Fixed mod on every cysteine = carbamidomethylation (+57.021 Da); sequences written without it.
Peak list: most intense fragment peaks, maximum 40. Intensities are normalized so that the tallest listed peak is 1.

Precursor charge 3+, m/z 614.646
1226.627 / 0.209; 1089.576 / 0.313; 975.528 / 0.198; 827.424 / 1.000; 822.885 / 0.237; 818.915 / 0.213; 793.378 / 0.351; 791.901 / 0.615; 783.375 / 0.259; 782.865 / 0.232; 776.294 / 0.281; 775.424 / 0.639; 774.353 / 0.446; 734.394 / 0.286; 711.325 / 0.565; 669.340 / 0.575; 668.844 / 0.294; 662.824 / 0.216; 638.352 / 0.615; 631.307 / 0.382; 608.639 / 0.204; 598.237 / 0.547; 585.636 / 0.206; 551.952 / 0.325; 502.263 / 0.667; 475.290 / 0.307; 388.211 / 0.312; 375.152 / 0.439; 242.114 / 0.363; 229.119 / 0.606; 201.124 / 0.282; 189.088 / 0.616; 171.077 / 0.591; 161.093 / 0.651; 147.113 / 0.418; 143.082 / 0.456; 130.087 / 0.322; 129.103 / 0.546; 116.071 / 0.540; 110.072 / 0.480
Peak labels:
147.113: y1+ +K
475.290: y5+
638.352: y6+ +Y
388.211: y7++ +H
975.528: y9+ +TV
1089.576: y10+ +N
1226.627: y11+ +H
734.394: y13++ +IQ
791.901: y14++ +D
827.424: y15++ +A
551.952: y15+++
585.636: y16+++ +T
189.088: b2+ +ST
375.152: b4+ +AD
129.103: y1-H2O+
130.087: y1-NH3+
201.124: y4-NH3++
668.844: y12-H2O++
669.340: y12-NH3++
818.915: y15-NH3++
171.077: b2-H2O+
242.114: b3-H2O+
782.865: b15-H2O++
161.093: a2+
608.639: prec-H2O+++
229.119: int. DI
110.072: immonium H
Putative IDs:
1. STADIQHNTVHYGSALK (prob. 99%)
Mods: none | Intensity explained: 67% | Backbone bonds with an ion: 11 of 16 | Source protein: Carbohydrate sulfotransferase 8 (CHST8, Q9H2A9) | Location: 218-234 | Precursor neutral mass: 1840.916 Da | Residues whose order the peaks leave open: I5-Q6, T9-V10, G13-L16

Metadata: The sample under study is from Homo sapiens. Fragmentation type: HCD.